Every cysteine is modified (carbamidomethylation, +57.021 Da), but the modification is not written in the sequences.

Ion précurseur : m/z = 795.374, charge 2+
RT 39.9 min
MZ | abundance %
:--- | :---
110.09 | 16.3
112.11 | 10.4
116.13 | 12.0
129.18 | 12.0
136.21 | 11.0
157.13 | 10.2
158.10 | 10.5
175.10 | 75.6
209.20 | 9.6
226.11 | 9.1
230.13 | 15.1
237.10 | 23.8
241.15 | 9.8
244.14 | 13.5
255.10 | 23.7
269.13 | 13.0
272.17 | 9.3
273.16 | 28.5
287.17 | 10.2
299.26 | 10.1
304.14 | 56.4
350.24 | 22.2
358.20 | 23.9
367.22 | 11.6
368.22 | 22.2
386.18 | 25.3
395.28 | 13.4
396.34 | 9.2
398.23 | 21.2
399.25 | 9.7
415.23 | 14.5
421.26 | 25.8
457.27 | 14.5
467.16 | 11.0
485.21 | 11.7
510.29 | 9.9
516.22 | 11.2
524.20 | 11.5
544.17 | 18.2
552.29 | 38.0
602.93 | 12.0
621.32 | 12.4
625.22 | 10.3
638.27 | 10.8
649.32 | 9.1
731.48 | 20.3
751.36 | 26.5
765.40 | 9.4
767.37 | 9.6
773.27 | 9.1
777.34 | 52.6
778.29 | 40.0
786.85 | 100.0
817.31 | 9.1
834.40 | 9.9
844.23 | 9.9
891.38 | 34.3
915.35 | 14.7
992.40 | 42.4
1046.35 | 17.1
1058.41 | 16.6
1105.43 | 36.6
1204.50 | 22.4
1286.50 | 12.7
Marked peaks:
y1 +R: 175.10
y2 +E: 304.14
y7: 817.31
y10 +SAA: 1046.35
b3 +REE: 415.23
b4 +E: 544.17
b7 +SAA: 773.27
b8 +A: 844.23
b9 +A: 915.35
b10 +E[Methyl]: 1058.41
b12 +VE: 1286.50
y1-H2O: 157.13
b2-NH3: 269.13
a1: 129.18
a4: 516.22
Proposed sequence: REEESAAAAE[Methyl]VEER 80% / REEESAAAAEVE[Methyl]ER 10%
The doubt is over which residue is modified.

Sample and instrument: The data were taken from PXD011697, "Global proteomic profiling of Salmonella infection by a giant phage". Source organism: Salmonella phage SPN3US. Experimental condition: material: cells; medium: M9CA medium with glucose. The protease here was trypsin. These spectra were measured on Orbitrap Fusion Lumos. Fragment m/z values are accurate only to about 0.5.